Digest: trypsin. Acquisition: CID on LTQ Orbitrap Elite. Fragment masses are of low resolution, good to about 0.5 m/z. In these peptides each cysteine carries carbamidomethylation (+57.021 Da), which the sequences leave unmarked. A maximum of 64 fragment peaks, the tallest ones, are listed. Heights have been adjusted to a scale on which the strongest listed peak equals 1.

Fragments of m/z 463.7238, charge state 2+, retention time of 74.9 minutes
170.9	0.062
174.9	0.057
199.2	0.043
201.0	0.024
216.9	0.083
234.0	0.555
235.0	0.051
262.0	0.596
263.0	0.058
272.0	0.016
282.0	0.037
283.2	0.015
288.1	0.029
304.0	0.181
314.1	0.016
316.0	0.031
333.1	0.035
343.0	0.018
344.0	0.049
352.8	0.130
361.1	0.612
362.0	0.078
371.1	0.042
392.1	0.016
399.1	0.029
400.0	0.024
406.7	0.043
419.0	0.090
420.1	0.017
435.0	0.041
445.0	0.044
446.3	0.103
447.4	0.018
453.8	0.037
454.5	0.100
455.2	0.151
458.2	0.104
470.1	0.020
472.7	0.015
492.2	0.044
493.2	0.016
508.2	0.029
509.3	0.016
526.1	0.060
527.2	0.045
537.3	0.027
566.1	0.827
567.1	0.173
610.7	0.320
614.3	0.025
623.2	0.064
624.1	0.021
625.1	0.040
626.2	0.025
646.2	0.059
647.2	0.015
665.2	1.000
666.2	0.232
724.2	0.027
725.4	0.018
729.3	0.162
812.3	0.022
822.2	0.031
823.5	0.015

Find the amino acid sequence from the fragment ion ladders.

The precursor has m/z 463.7238 and charge 2+, which gives a neutral mass of 925.433 Da.

Take water plus a proton (19.018) as the start and read the y series from the C-terminus:
y1 174.9: +155.9 = R
y2 304.0: +129.1 = E
y3 419.0: +115.0 = D
y4 566.1: +147.1 = F
y5 665.2: +99.1 = V
y6 812.3: +147.1 = F
Difference between MH+ and the last y ion: 114.1 = N

b series, reading in from the N-terminus, initial value a proton (1.007):
b2 262.0: +261.0 = possibly C(+57.02) + T, or F + N, or M(+15.99) + N (order not shown)
b3 361.1: +99.1 = V
b4 508.2: +147.1 = F
b5 623.2: +115.0 = D
The last b ion falls 285.2 short of MH+ minus water, which corresponds to possibly E + R, or V + W (order not shown)

Answer: the peptide is NFVFDER, with calculated mass 925.429 Da.

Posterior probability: 99%
Peak labels: y5 (665.2); y4 (566.1); b3 (361.1); b2 (262.0); a2 (234.0); y5 13C (666.2); y2 (304.0); y4 13C (567.1); p-H2O++ (454.5); y3 (419.0); b3 13C (362.0); b5 (623.2); y1 (174.9); b3-NH3 (344.0); y6++ (406.7); b4 (508.2); a6 (724.2); y6 (812.3); b5 13C (624.1); y3 13C (420.1)